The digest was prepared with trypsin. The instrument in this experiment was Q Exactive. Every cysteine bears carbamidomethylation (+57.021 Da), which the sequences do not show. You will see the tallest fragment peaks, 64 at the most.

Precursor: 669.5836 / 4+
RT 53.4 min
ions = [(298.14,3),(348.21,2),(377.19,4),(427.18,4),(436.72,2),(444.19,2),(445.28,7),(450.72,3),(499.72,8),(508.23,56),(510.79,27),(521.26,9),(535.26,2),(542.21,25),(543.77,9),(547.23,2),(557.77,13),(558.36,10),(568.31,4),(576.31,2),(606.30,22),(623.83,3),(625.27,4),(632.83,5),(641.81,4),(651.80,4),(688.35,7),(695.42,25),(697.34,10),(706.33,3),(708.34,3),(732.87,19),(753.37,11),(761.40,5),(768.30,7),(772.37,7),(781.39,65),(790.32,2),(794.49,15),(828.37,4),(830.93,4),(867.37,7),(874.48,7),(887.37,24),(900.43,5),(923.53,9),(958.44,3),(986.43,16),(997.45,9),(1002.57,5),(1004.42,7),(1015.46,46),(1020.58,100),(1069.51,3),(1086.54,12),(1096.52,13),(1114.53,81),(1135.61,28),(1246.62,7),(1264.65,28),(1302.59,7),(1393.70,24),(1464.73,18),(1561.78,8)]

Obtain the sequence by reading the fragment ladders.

The precursor, m/z 669.5836 with charge state 4+, has neutral mass 2674.305 Da.

y ladder from the C-terminus, baseline water + proton = 19.018:
y ion 445.28: +426.26 = residues not identified by this step
y ion 558.36: +113.08 = L/I
y ion 695.42: +137.06 = H
y ion 794.49: +99.07 = V
y ion 923.53: +129.04 = E
y ion 1020.58: +97.05 = P
y ion 1135.61: +115.03 = D
y ion 1264.65: +129.04 = E
y ion 1393.70: +129.05 = E
y ion 1464.73: +71.03 = A
y ion 1561.78: +97.05 = P
Intact peptide (MH+) less the final y ion: 1113.53 = residues not identified by this step

b series read N-terminus first; origin at a proton (1.007):
b ion 606.30: +605.29 = residues not identified by this step
b ion 753.37: +147.07 = F
b ion 900.43: +147.06 = F
b ion 1015.46: +115.03 = D
b ion 1114.53: +99.07 = V

So far the sequence reads [gap 605.29]FFDVPAEEDPEVHL[gap 426.26], with masses in place of the unread parts. I and L are not distinguished.

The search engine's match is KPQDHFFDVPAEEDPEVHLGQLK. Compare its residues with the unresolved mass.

KPQDH accounts for the 605.29 gap (calc. 605.292).
GQLK accounts for the 426.26 gap (calc. 426.259).
The whole peptide comes to 2674.303 Da, against 2674.305 measured.

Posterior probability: 0.99
Peak identities: 298.14 [int(PAE)]; 348.21 [y6++]; 377.19 [b6++]; 427.18 [int(PAEE)]; 445.28 [y4+]; 450.72 [b7++]; 499.72 [b8-NH3++]; 508.23 [b8++]; 510.79 [y9++]; 521.26 [y14+++]; 542.21 [int(PAEED)]; 547.23 [int(DHFF)]; 557.77 [b9++]; 558.36 [y5+]; 568.31 [y10++]; 576.31 [int(PEVHL)]; 606.30 [b5+]; 623.83 [y11-H2O++]; 625.27 [int(PQDHF)]; 632.83 [y11++]; 641.81 [b11++]; 688.35 [y12-H2O++]; 695.42 [y6+]; 706.33 [b12++]; 732.87 [y13++]; 753.37 [b6+]; 781.39 [y14++]; 794.49 [y7+]; 828.37 [b14++]; 830.93 [y15++]; 900.43 [b7+]; 923.53 [y8+]; 997.45 [b8-H2O+]; 1002.57 [y9-H2O+]; 1015.46 [b8+]; 1020.58 [y9+]; 1086.54 [a9+]; 1096.52 [b9-H2O+]; 1114.53 [b9+]; 1135.61 [y10+]; 1264.65 [y11+]; 1393.70 [y12+]; 1464.73 [y13+]; 1561.78 [y14+]